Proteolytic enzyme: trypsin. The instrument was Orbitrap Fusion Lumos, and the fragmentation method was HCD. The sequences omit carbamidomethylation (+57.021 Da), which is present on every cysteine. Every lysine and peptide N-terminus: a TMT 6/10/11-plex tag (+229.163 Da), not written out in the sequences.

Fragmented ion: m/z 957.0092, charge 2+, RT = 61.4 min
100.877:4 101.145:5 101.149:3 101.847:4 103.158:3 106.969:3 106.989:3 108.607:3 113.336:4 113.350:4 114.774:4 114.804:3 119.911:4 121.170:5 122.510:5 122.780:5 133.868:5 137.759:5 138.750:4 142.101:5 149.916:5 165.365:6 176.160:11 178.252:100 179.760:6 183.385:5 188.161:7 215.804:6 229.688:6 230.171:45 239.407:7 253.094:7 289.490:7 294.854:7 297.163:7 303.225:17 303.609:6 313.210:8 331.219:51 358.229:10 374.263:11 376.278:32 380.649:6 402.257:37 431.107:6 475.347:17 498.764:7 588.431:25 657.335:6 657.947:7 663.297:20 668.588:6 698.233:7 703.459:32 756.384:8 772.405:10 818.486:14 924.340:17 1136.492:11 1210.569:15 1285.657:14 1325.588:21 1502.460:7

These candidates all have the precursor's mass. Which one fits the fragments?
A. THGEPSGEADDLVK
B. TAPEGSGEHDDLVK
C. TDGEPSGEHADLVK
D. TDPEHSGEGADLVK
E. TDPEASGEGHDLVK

TAPEGSGEHDDLVK, labeled B. Matched b and y ion counts: 9 for A, 13 for B, 8 for C, 8 for D and 8 for E.

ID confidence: confident, 99%
Labelled peaks: 376.28 y(1) +K; 475.35 y(2) +V; 588.43 y(3) +L; 703.46 y(4) +D; 818.49 y(5) +D; 1285.66 y(10); 756.38 y(12)(2+) +PE; 331.22 b(1) +T; 402.26 b(2) +A; 772.41 b(6); 1210.57 b(10); 1325.59 b(11) +D; 663.30 b(11)(2+); 303.23 a(1); 374.26 a(2); 253.09 internal HD; 230.17 cleaved tag